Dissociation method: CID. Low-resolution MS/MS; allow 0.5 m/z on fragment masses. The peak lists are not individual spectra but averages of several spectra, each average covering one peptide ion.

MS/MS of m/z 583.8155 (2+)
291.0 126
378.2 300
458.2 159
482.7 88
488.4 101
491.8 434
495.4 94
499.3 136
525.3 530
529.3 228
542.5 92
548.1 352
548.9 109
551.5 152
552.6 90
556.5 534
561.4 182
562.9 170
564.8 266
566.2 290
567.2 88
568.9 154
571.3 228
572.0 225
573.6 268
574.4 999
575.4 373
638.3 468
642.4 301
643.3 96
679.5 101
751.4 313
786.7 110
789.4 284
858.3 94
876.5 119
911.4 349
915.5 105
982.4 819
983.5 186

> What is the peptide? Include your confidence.
AIAC[Carbamidomethyl]LLFSGSK [99%]

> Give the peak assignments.
y3 = 291.0, y4 = 378.2, y5 = 525.3, y6 = 638.3, y7 = 751.4, y8 = 911.4, y9 = 982.4, y9++ = 491.8, b5 = 529.3, b6 = 642.4, b7 = 789.4, b8 = 876.5, b9-H2O = 915.5, b6 isotope = 643.3, y9 isotope = 983.5

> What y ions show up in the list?
y3, y4, y5, y6, y7, y8 and y9.